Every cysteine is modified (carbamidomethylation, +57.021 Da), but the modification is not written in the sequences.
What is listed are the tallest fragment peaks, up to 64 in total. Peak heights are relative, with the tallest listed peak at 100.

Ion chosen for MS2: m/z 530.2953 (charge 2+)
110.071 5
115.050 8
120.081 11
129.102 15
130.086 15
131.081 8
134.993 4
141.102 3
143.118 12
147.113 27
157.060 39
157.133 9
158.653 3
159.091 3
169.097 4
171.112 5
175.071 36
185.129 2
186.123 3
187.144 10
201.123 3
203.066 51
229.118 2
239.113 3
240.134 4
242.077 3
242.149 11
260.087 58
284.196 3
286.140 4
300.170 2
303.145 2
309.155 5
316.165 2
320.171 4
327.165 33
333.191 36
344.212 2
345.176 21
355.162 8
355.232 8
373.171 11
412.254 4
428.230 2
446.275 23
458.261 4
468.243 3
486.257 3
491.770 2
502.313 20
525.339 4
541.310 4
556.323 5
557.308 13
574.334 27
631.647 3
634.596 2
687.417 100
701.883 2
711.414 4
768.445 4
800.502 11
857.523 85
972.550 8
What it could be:
  SDGLLQLWK: secure
Modified residues: none; Elemental formula: C49H78N12O14; Monoisotopic mass: 1058.5760 Da; Source protein: Pleckstrin homology-like domain family A member 1 (PHLDA1, Q8WV24); Protein's organism: Homo sapiens; Neutral mass: 1058.576 Da
Peak annotations: {"y1-H2O": 129.10, "y1-NH3": 130.09, "int. GL-CO": 143.12, "y1": 147.11, "immonium W": 159.09, "int. GL": 171.11, "a2": 175.07, "b2": 203.07, "b3-H2O": 242.08, "int. LQ": 242.15, "b3": 260.09, "int. GLL": 284.20, "int. DGL": 286.14, "int. LW": 300.17, "y2-NH3": 316.17, "y2": 333.19, "y5(2+)": 344.21, "a4": 345.18, "b4-H2O": 355.16, "int. LLQ": 355.23, "b4": 373.17, "int. GLLQ": 412.25, "int. QLW": 428.23, "y3": 446.28, "a5": 458.26, "b5-H2O": 468.24, "b5": 486.26, "int. LQLW": 541.31, "y4-H2O": 556.32, "y4-NH3": 557.31, "y4": 574.33, "y5": 687.42, "y6": 800.50, "y7": 857.52, "y8": 972.55}

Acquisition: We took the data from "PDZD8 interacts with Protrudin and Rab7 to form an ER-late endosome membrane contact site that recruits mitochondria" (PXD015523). The origin of the sample is Homo sapiens. The digesting enzyme was trypsin. Instrument used: Q Exactive Plus. Where isotope peaks gave a fragment's charge, it was converted to its singly charged m/z.